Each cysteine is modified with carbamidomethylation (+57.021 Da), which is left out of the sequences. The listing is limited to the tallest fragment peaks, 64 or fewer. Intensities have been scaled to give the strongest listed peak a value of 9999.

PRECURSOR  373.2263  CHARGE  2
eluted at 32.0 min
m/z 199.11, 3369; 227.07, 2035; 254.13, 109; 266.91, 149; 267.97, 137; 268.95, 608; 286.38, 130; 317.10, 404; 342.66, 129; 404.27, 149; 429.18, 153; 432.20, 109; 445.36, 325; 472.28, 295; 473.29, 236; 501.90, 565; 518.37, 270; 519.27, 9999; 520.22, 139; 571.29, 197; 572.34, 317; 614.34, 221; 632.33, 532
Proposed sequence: LISDLGK (98%)
Modified residues: none
Matched intensity: 82%
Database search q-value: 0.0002
Labelled peaks: 317.10 y3 | 519.27 y5 | 632.33 y6 | 227.07 b2 | 429.18 b4 | 614.34 y6-H2O | 199.11 a2 | 520.22 y5 iso1

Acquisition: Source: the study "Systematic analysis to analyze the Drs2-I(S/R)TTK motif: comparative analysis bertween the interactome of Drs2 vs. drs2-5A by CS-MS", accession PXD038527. Biological source: Saccharomyces cerevisiae. Recorded for this sample: material: cells; treatment: DSSO crosslinking 2.5 mM; extract: GFP-Trap pull-down. Digestion protease: trypsin. The spectra come from LTQ Orbitrap Velos, and fragmentation was by CID. Fragment tolerance: 0.5 m/z.